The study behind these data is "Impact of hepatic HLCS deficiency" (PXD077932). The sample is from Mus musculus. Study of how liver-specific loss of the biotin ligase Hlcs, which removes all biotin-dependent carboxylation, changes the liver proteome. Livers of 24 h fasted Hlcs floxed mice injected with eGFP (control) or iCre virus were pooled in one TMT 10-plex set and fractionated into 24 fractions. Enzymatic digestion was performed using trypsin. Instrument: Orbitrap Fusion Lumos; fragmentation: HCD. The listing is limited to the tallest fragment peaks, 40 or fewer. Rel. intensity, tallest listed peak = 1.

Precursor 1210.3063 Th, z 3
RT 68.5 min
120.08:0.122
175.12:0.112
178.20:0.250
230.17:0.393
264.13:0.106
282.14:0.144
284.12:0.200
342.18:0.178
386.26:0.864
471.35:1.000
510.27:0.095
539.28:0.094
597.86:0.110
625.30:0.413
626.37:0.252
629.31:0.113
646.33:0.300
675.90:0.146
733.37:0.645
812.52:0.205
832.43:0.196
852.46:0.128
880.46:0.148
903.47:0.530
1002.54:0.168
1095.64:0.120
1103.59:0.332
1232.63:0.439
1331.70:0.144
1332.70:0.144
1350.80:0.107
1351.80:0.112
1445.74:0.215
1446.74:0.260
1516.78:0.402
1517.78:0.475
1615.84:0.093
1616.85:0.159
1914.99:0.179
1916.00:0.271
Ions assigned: 120.08 (F immonium), 175.12 (y1), 230.17 (cleaved tag), 284.12 (internal-PAD), 342.18 (internal-PPF), 471.35 (b2), 510.27 (internal-PPFPA), 539.28 (internal-PADVGV), 597.86 (b9++), 625.30 (internal-PPFPAD), 626.37 (b10++), 629.31 (y5-NH3), 646.33 (y5), 675.90 (b11++), 733.37 (y6), 812.52 (b5), 832.43 (y7), 903.47 (y8), 1002.54 (y9), 1095.64 (b8), 1103.59 (y10), 1232.63 (y11), 1331.70 (y12), 1332.70 (y12 iso1), 1350.80 (b11), 1351.80 (b11 iso1), 1445.74 (y13), 1446.74 (y13 iso1), 1516.78 (y14), 1517.78 (y14 iso1), 1615.84 (y15), 1616.85 (y15 iso1), 1914.99 (y18), 1916.00 (y18 iso1)
Likeliest peptide: LK[TMT6plex]PPFPADVGVFGC[Carbamidomethyl]PTTVANVETVAVSPTIC[Carbamidomethyl]R
P(correct): 0.99
Close rivals: n/a
PTMs: a TMT 6/10/11-plex tag on K2, carbamidomethylation on C14 and carbamidomethylation on C31; Theoretical neutral mass: 3627.8996 Da; Share of listed intensity explained: 84%; Bond coverage: 19 of 31; Observed mass: 3627.897 Da; Stretches of unproven order: L1-K2, P3-F5, P6-D8, F12-C14, P15-T17, P28-C31